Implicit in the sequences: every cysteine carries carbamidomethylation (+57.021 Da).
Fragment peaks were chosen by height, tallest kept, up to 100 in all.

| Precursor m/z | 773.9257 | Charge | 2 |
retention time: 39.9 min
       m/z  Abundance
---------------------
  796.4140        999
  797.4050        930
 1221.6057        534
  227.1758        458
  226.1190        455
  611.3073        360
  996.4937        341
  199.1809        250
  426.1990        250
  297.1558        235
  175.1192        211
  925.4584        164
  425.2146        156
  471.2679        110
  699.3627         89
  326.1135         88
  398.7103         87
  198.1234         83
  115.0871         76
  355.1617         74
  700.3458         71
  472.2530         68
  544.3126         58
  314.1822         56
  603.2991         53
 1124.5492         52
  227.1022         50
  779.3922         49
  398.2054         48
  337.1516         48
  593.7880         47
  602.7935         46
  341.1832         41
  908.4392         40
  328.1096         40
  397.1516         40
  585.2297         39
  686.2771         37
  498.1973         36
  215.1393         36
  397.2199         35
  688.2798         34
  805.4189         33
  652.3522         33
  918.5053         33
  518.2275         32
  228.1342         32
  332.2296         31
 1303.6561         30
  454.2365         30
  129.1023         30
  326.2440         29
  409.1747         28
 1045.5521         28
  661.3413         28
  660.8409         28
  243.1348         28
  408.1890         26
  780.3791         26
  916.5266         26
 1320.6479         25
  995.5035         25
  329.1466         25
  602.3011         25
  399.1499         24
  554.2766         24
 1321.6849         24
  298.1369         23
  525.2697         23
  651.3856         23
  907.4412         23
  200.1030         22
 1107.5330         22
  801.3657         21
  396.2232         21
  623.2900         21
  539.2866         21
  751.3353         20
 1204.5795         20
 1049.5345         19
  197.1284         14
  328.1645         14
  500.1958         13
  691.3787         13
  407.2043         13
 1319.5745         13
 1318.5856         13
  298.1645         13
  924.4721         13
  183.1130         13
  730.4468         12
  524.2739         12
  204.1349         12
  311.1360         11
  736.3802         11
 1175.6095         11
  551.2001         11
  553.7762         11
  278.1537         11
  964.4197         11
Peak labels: 175.1192 [y_1], 471.2679 [y_4], 699.3627 [y_6], 796.4140 [y_7], 398.7103 [y_7++], 925.4584 [y_8], 996.4937 [y_9], 1124.5492 [y_10], 1221.6057 [y_11], 611.3073 [y_11++], 660.8409 [y_12++], 227.1758 [b_2], 326.2440 [b_3], 454.2365 [y_4-NH3], 779.3922 [y_7-NH3], 1107.5330 [y_10-NH3], 1204.5795 [y_11-NH3], 602.7935 [y_11-NH3++], 1303.6561 [y_12-NH3], 199.1809 [a_2], 197.1284 [internal VP], 198.1234 [internal PQ-CO], 200.1030 [internal QA], 226.1190 [internal PQ], 227.1022 [internal Q(+0.98)P], 297.1558 [internal PQA], 329.1466 [internal QAQ(+0.98)], 396.2232 [internal VPQA], 426.1990 [internal PQAQ(+0.98)], 603.2991 [y_11-NH3++ M+1], 661.3413 [y_12++ M+1]
Proposed peptides:
* LLVPQAQ(+0.98)PPMPAQR - moderate, 80%
* LLVPQAQPPMPAQ(+0.98)R - very low, 20%
The peaks do not settle the modification site.
Measured neutral mass: 1545.837 Da

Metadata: In terms of species, the sample is from Homo sapiens. The digest was prepared with trypsin. Spectra were acquired by HCD fragmentation.